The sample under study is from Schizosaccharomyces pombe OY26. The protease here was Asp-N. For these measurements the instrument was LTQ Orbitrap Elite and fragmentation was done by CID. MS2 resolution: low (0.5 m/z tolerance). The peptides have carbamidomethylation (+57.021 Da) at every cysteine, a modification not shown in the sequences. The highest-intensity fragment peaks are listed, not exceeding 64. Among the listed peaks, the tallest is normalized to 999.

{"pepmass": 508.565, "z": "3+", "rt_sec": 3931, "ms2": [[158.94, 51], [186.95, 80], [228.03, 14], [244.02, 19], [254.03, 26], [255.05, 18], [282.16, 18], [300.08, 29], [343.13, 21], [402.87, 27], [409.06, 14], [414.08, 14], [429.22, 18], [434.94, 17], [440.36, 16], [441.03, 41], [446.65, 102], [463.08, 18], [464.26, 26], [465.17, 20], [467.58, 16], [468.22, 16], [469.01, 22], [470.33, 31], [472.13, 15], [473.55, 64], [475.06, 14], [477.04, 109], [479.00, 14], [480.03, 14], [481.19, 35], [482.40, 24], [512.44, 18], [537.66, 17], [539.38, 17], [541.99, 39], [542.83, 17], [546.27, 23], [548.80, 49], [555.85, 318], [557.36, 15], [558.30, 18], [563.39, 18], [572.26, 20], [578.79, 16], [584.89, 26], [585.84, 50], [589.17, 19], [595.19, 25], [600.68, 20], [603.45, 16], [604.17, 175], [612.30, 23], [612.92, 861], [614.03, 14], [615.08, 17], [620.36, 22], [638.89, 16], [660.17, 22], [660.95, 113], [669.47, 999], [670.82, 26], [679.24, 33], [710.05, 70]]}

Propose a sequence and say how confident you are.
DALNSAMEEEMKR 99%

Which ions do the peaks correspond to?
186.95 is b2 | 300.08 is b3 | 446.65 is y11+++ | 477.04 is y7++ | 481.19 is b9++ | 555.85 is y9++ | 572.26 is b6 | 604.17 is y10-H2O++ or y10-NH3++ | 612.92 is y10++ | 669.47 is y11++

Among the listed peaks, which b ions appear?
b2, b3, b6 and b9.

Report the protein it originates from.
Pyruvate dehydrogenase E1 component subunit beta, mitochondrial (pdb1, Q09171), residues 42 to 54.

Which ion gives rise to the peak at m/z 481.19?
m/z 481.19 = b9++; the first 9 residues (DALNSAMEE), charge 2+.